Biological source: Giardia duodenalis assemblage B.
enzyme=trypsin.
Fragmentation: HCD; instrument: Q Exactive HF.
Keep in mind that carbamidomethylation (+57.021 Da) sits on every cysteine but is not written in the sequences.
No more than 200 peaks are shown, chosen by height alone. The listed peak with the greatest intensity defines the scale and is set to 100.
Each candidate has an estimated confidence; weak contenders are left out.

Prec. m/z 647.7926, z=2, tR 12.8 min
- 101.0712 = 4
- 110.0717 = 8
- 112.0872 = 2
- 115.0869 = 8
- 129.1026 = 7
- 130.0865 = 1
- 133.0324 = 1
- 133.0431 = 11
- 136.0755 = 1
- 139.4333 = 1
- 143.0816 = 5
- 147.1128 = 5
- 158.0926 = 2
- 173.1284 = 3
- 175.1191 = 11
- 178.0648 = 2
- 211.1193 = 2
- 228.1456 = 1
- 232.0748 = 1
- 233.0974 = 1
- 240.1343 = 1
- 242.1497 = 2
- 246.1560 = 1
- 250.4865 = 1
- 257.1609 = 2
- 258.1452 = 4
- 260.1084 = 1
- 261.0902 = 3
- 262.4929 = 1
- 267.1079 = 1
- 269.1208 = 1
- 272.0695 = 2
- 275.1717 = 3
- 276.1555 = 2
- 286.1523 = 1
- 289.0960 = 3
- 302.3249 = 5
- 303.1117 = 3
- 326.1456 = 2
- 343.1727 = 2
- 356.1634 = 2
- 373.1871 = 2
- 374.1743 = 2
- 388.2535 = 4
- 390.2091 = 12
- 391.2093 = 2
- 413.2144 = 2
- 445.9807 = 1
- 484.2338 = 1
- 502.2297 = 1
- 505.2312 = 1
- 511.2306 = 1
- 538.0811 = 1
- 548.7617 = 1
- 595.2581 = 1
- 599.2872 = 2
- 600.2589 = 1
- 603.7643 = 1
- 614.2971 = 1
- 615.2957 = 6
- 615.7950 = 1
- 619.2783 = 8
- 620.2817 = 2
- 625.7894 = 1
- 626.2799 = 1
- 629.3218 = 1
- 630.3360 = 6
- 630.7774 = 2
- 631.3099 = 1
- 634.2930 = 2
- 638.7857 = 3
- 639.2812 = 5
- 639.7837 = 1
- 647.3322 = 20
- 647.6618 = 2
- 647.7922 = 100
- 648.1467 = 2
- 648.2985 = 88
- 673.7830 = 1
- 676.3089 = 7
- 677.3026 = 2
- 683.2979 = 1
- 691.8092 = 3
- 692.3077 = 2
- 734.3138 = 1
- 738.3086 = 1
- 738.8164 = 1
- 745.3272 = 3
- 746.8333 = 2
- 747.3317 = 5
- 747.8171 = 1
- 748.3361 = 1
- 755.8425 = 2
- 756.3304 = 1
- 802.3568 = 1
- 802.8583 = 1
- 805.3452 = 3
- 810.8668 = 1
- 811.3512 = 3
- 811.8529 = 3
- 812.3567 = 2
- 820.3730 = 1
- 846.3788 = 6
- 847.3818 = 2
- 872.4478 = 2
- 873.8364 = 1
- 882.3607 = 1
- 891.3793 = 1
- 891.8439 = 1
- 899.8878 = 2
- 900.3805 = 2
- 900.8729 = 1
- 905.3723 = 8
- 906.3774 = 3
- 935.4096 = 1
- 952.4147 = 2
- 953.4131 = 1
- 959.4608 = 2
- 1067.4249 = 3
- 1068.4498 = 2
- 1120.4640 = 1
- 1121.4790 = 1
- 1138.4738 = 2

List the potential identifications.
#1 ARDFADNDSQR (very strong)

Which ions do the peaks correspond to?
101.07 Imm-Q
112.09 Imm-R-NH3
158.09 y1-NH3
175.12 y1
211.12 b2-NH3
228.15 b2
286.15 y2-NH3
326.15 b3-NH3
343.17 b3
373.19 y3-NH3
390.21 y3
391.21 y3 isotope
505.23 y4
603.76 y10-NH3++
619.28 y5
620.28 y5 isotope
638.79 precursor-H2O++
639.28 precursor-NH3++
639.78 precursor-NH3++ isotope
647.79 precursor++
648.30 precursor++ isotope
676.31 b6
734.31 y6
805.35 y7
905.37 b8
906.38 b8 isotope
952.41 y8
953.41 y8 isotope
1067.42 y9
1120.46 b10